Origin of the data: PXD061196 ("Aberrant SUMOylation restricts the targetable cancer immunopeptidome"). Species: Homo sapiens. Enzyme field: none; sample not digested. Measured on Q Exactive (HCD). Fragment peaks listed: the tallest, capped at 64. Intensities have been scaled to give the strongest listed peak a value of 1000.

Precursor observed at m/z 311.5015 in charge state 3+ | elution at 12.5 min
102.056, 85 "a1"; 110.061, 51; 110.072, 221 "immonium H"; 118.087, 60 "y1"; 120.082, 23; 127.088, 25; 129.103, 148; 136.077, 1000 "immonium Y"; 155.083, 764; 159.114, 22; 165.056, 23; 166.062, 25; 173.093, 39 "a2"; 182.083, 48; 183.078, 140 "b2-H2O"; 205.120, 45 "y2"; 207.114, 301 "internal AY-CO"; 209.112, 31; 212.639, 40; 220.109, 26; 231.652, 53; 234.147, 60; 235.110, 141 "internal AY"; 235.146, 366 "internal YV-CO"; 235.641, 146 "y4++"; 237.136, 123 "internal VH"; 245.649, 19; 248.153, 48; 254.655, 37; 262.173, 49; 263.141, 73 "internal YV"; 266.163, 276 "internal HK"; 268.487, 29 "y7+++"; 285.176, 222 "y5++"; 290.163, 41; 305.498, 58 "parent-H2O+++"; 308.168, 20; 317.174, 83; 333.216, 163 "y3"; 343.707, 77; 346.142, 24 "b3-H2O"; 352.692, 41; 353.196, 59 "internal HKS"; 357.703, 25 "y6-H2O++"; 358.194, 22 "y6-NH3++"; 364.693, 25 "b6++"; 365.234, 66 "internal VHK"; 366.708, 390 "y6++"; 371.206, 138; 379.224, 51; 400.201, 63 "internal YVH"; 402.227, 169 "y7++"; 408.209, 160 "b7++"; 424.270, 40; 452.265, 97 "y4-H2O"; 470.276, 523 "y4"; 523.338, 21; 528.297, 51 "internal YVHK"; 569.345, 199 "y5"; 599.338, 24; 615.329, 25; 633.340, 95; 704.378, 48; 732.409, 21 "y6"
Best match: EAYVHKSV, probability 99%
Elemental formula: C42H65N11O13 | Precursor mass error: +6.8 ppm | Share of listed intensity explained: 71% | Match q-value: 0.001 | Observed mass: 931.483 Da